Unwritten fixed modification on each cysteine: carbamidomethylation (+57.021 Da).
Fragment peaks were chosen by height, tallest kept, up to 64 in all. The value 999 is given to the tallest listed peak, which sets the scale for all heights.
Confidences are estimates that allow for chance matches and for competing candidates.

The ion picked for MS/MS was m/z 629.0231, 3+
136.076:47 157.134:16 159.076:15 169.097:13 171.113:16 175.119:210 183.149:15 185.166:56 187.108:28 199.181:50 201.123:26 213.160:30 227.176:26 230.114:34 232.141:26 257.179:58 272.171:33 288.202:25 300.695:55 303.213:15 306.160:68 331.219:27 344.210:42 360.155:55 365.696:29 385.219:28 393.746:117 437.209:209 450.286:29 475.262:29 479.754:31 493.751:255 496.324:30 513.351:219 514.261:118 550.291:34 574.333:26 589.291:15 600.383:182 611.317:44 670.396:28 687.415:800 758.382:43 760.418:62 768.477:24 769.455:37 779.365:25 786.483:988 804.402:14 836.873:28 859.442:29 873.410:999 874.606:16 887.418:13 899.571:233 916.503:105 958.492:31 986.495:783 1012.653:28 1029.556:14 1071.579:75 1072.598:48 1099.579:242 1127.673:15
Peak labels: b7 873.410, y7 786.483, y6 687.415, b8 986.495, b8^2+ 493.751, b9 1099.579, y8 899.571, y4 513.351, y1 175.119, b7^2+ 437.209, y5 600.383, b4 514.261, y7^2+ 393.746, a9 1071.579, b5^2+ 306.160, y4^2+ 257.179, IV-CO internal 185.166, PFD internal 360.155, y5^2+ 300.695, LI-CO internal 199.181, b5 611.317, b6 758.382, y6^2+ 344.210, y7-NH3 769.455, b9^2+ 550.291, IV internal 213.160, y4-NH3 496.324, y8^2+ 450.286, b3 385.219, VS internal 187.108, y9 1012.653, LI internal 227.176, y7-H2O 768.477, y10 1127.673, y2 303.213, VS-H2O internal 169.097
Best candidate: LRDEPFDLIVSSPLKR
Estimated confidence: very high
Alternatives: none
Formula: C85H141N23O25 | Theoretical neutral mass: 1884.0469 Da | Mass error: +0.3 ppm | Explained intensity: 88% | Bonds covered: 12 of 15 | Protein: Bifunctional protein (Ribonuclease H/phosphoglycerate mutase) (FRAAL2221, Q0RNL6) | Observed mass: 1884.047 Da

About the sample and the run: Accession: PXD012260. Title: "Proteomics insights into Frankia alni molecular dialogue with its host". Biological source: Frankia alni ACN14a. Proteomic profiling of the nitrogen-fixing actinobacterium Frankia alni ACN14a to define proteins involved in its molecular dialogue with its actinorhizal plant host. Recorded for this sample: strain: ACN14a. The peptides come from proteins digested with trypsin. Acquisition was done on Q Exactive.